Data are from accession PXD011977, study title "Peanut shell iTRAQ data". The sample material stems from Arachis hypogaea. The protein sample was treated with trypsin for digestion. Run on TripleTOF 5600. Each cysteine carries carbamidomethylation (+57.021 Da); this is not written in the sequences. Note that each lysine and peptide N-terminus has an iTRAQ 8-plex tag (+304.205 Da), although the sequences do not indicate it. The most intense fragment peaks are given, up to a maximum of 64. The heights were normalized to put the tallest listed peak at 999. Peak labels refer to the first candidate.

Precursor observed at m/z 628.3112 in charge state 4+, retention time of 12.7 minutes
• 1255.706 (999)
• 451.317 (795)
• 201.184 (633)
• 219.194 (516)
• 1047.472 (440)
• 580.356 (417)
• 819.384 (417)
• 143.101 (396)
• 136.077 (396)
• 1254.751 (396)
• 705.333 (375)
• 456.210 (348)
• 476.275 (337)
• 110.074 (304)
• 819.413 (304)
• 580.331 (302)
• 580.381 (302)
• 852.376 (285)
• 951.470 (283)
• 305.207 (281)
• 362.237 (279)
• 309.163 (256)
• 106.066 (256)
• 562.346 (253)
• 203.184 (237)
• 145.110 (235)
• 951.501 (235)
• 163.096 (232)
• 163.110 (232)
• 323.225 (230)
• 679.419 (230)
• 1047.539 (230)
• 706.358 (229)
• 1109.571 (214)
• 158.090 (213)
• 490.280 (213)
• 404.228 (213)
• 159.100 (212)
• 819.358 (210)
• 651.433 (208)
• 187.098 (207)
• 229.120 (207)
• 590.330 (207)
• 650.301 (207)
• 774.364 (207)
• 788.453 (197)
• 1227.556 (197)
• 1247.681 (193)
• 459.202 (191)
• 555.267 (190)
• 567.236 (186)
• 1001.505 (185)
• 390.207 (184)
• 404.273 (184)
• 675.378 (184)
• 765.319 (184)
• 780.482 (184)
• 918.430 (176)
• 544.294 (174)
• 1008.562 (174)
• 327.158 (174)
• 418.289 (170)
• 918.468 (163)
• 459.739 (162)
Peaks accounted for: 305.21 tag ion, 362.24 b1+, 451.32 y1+, 456.21 EPTQ internal, 459.20 EVET internal, 476.28 b2+, 555.27 PTQEV internal, 562.35 a3+, 580.36 y2+, 590.33 b3+, 675.38 y9-NH3++, 679.42 y3+, 705.33 b4+, 780.48 y4+, 819.38 b5+, 918.47 b6+, 1008.56 y6+, 1047.47 b7+, 1227.56 b9-H2O+, 1247.68 y8-H2O+
Leading candidate: GNNDNVEPTQEVETVEK
Assignment confidence: 99%
Chemical formula: C91[13C]14H172N28[15N]2O40
Calculated mass: 2509.2757 Da
Mass error: -23.9 ppm
Share of listed intensity explained: 33%
Bonds covered: 12 of 16
Species: Arachis hypogaea
Neutral mass: 2509.216 Da
Stretches of unproven order: P8-E11, V12-E13